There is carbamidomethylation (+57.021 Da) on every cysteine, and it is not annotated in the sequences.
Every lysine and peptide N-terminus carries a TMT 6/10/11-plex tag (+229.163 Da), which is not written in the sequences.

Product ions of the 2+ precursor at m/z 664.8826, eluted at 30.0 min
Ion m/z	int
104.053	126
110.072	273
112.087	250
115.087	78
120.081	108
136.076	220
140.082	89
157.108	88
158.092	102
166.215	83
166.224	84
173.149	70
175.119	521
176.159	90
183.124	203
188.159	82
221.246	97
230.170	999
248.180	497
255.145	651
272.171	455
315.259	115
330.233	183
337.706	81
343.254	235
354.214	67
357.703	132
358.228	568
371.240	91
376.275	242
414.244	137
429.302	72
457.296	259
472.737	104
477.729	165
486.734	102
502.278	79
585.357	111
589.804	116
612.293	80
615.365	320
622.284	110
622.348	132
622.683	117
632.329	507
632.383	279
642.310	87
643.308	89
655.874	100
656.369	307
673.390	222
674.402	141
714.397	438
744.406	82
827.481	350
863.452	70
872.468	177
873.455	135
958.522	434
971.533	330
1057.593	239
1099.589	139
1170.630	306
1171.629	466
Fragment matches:
175.119: y1
272.171: y2
371.240: y3
502.278: y4
615.365: y5
744.406: y6
872.468: y7
971.533: y8
358.228: b1
457.296: b2
585.357: b3
714.397: b4
827.481: b5
958.522: b6
1057.593: b7
157.108: y1-H2O
158.092: y1-NH3
255.145: y2-NH3
354.214: y3-NH3
330.233: a1
429.302: a2
655.874: prec-H2O^2+
656.369: prec-NH3^2+
104.053: immonium M
112.087: immonium R-NH3
230.170: tag ion
Proposed peptide: QVQEIMVPR
Match confidence: firm, 99%
Mods: only the fixed ones; Elemental formula: C55[13C]4H102N15[15N]O16S; Mass error: +1.6 ppm; Bonds covered: 8 of 8; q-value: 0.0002; Measured neutral mass: 1327.751 Da; Stretches of unproven order: none

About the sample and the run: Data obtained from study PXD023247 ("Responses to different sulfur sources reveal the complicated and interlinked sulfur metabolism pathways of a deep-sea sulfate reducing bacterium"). The material is from Oceanidesulfovibrio marinus. Sample details: run type: fraction series; strain: CS1; material: cells. The protease here was trypsin. Instrument and fragmentation method: Q Exactive Plus, HCD.